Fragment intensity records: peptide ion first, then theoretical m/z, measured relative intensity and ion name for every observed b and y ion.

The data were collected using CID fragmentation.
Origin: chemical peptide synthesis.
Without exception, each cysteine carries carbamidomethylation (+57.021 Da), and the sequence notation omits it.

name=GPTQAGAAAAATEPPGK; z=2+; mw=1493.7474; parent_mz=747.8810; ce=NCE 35
No.;Peak m/z;INTENSITY (%);label
1;256.129;1.9;b3
2;301.187;10.4;y3
3;384.188;4.7;b4
4;398.240;100.0;y4
5;421.224;1.0;y9++
6;455.225;7.6;b5
7;492.261;0.2;y11++
8;512.246;3.0;b6
9;527.282;10.5;y5
10;556.291;0.1;y13++
11;583.283;9.3;b7
12;620.320;4.3;y14++
13;628.330;19.5;y6
14;654.321;15.1;b8
15;670.844;2.2;y15++
16;699.367;26.2;y7
17;719.370;1.2;y16++
18;725.358;18.5;b9
19;770.404;37.4;y8
20;796.395;13.7;b10
21;841.441;41.9;y9
22;867.432;12.8;b11
23;912.479;36.6;y10
24;968.480;8.3;b12
25;983.516;12.7;y11
26;1040.537;56.1;y12
27;1097.522;66.7;b13
28;1111.574;21.4;y13
29;1194.575;3.1;b14
30;1239.633;2.5;y14
31;1291.628;0.7;b15
32;1340.680;2.1;y15
33;1348.649;1.5;b16

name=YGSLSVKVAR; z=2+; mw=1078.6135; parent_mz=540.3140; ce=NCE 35
No.;Peak m/z;INTENSITY (%);label
1;175.119;7.3;y1
2;221.092;13.0;b2
3;246.156;11.6;y2
4;286.698;1.4;y5++
5;308.124;28.3;b3
6;330.214;10.5;y6++
7;345.224;27.0;y3
8;368.205;0.4;b7++
9;386.756;22.1;y7++
10;417.740;0.9;b8++
11;421.208;33.0;b4
12;430.272;66.8;y8++
13;453.258;1.0;b9++
14;458.782;65.2;y9++
15;473.319;52.5;y4
16;508.240;7.4;b5
17;572.388;41.9;y5
18;607.309;2.9;b6
19;659.420;100.0;y6
20;735.404;3.0;b7
21;772.504;22.5;y7
22;834.472;7.4;b8
23;859.536;12.2;y8
24;905.509;9.4;b9
25;916.557;7.9;y9

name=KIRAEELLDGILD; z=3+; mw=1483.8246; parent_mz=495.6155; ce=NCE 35
No.;Peak m/z;INTENSITY (%);label
1;235.166;0.5;b4++
2;242.186;0.3;b2
3;247.129;8.1;y2
4;360.213;0.7;y3
5;364.208;0.8;b6++
6;398.287;0.4;b3
7;417.234;0.9;y4
8;420.751;0.8;b7++
9;477.293;12.5;b8++
10;532.261;0.6;y5
11;534.806;0.7;b9++
12;563.317;1.9;b10++
13;598.367;0.5;b5
14;619.859;42.3;b11++
15;645.345;0.3;y6
16;676.401;100.0;b12++
17;727.410;0.3;b6
18;758.429;0.2;y7
19;840.494;0.2;b7
20;887.472;0.1;y8
21;953.578;0.1;b8
22;1125.626;0.1;b10

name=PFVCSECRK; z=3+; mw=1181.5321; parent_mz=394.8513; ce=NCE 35
No.;Peak m/z;INTENSITY (%);label
1;147.113;0.9;y1
2;152.111;0.1;y2++
3;232.126;10.6;y3++
4;245.128;10.0;b2
5;296.647;0.3;y4++
6;303.214;1.1;y2
7;340.163;2.1;y5++
8;344.197;2.5;b3
9;420.179;18.3;y6++
10;463.245;8.7;y3
11;469.713;100.0;y7++
12;504.228;2.3;b4
13;518.721;2.8;b8++
14;543.247;82.9;y8++
15;591.260;1.5;b5
16;592.287;2.7;y4
17;679.319;6.1;y5
18;720.302;1.4;b6
19;839.350;3.0;y6
20;880.333;0.1;b7
21;938.418;0.1;y7

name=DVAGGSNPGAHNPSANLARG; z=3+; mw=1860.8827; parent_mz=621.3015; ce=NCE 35
No.;Peak m/z;INTENSITY (%);label
1;215.103;6.5;b2
2;232.140;0.3;y2
3;265.656;0.2;y5++
4;286.140;4.6;b3
5;301.174;0.2;y6++
6;303.178;1.7;y3
7;343.161;1.6;b4
8;393.217;1.9;y8++
9;400.183;1.2;b5
10;416.262;0.7;y4
11;450.238;0.4;y9++
12;482.218;0.5;b11++
13;487.215;1.4;b6
14;518.768;0.8;y10++
15;530.305;3.3;y5
16;539.239;1.4;b12++
17;554.286;0.7;y11++
18;582.797;3.4;y12++
19;587.765;0.5;b13++
20;601.258;5.9;b7
21;601.342;5.9;y6
22;631.281;12.8;b14++
23;631.323;12.8;y13++
24;666.800;1.3;b15++
25;688.345;6.2;y14++
26;688.374;6.2;y7
27;698.310;0.3;b8
28;723.821;1.4;b16++
29;731.861;7.7;y15++
30;755.332;0.1;b9
31;760.372;15.1;y16++
32;780.363;6.0;b17++
33;785.426;2.2;y8
34;788.882;58.9;y17++
35;815.882;9.0;b18++
36;824.401;100.0;y18++
37;826.369;1.6;b10
38;873.935;0.1;y19++
39;899.469;0.5;y9
40;963.428;0.1;b11
41;1036.528;0.2;y10
42;1077.471;0.7;b12
43;1261.556;0.1;b14
44;1261.640;0.1;y13
45;1332.593;0.1;b15

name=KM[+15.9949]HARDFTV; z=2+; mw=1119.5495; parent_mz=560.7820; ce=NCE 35
No.;Peak m/z;INTENSITY (%);label
1;219.134;6.6;y2
2;276.138;15.6;b2
3;319.169;0.8;y5++
4;354.687;0.2;y6++
5;366.202;11.8;y3
6;378.185;14.8;b6++
7;413.197;4.1;b3
8;423.217;18.7;y7++
9;451.719;30.9;b7++
10;481.229;2.4;y4
11;484.234;14.8;b4
12;496.735;85.5;y8++
13;502.243;100.0;b8++
14;637.330;14.4;y5
15;640.335;4.5;b5
16;708.367;23.5;y6
17;755.362;31.8;b6
18;845.426;79.4;y7
19;902.430;8.4;b7
20;992.462;31.1;y8
21;1003.478;1.5;b8

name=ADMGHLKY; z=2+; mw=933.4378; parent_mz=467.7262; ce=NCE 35
No.;Peak m/z;INTENSITY (%);label
1;182.081;20.1;y1
2;187.071;8.2;b2
3;280.663;5.5;y4++
4;309.174;1.3;y5++
5;310.176;13.2;y2
6;313.142;0.2;b6++
7;318.112;1.6;b3
8;374.694;100.0;y6++
9;375.133;100.0;b4
10;377.189;14.4;b7++
11;423.260;13.2;y3
12;432.208;17.2;y7++
13;512.192;9.9;b5
14;560.319;6.3;y4
15;617.341;21.9;y5
16;625.276;24.5;b6
17;748.381;19.5;y6
18;753.371;34.4;b7
19;863.408;1.7;y7

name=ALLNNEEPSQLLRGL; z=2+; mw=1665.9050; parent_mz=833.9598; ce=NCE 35
No.;Peak m/z;INTENSITY (%);label
1;298.213;1.2;b3
2;345.224;18.8;y3
3;412.255;2.5;b4
4;442.272;0.4;y8++
5;458.309;15.6;y4
6;526.298;3.6;b5
7;571.314;19.3;y10++
8;571.393;19.3;y5
9;628.336;1.5;y11++
10;655.341;8.4;b6
11;685.357;10.8;y12++
12;699.451;7.9;y6
13;739.902;31.3;b13++
14;741.899;28.8;y13++
15;768.412;26.1;b14++
16;784.384;18.0;b7
17;786.483;4.2;y7
18;798.441;2.1;y14++
19;881.436;2.0;b8
20;883.536;100.0;y8
21;968.468;2.0;b9
22;1012.579;30.8;y9
23;1096.527;6.1;b10
24;1141.621;11.7;y10
25;1209.611;8.2;b11
26;1255.664;9.6;y11
27;1322.695;12.0;b12
28;1369.707;7.5;y12
29;1478.796;0.1;b13
30;1482.791;1.0;y13
31;1535.818;0.1;b14

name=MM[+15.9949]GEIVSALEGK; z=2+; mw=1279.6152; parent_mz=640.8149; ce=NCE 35
No.;Peak m/z;INTENSITY (%);label
1;204.134;3.7;y2
2;279.083;16.6;b2
3;333.177;6.0;y3
4;336.105;2.9;b3
5;352.203;0.1;y7++
6;408.745;0.3;y8++
7;446.261;8.4;y4
8;465.147;16.7;b4
9;473.266;0.1;y9++
10;501.777;0.6;y10++
11;517.298;9.7;y5
12;575.295;19.2;y11++
13;578.231;16.1;b5
14;604.330;53.1;y6
15;677.300;11.2;b6
16;703.398;55.2;y7
17;764.332;2.3;b7
18;816.483;41.9;y8
19;835.369;3.4;b8
20;945.525;6.7;y9
21;948.453;5.0;b9
22;1002.547;100.0;y10
23;1077.495;7.8;b10
24;1134.517;1.3;b11
25;1149.582;5.1;y11

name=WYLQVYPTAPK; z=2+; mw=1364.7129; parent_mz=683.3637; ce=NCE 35
No.;Peak m/z;INTENSITY (%);label
1;244.166;18.9;y2
2;257.155;0.6;y5++
3;315.203;3.9;y3
4;350.150;45.6;b2
5;388.221;0.7;y7++
6;416.250;6.3;y4
7;452.250;0.3;y8++
8;463.234;22.1;b3
9;508.792;8.3;y9++
10;513.303;58.7;y5
11;590.324;4.4;y10++
12;591.293;18.9;b4
13;676.366;78.1;y6
14;690.361;7.4;b5
15;775.435;55.6;y7
16;853.424;30.4;b6
17;903.493;60.1;y8
18;950.477;2.7;b7
19;1016.578;100.0;y9
20;1051.525;2.9;b8
21;1122.562;34.0;b9
22;1179.641;6.1;y10
23;1219.615;1.5;b10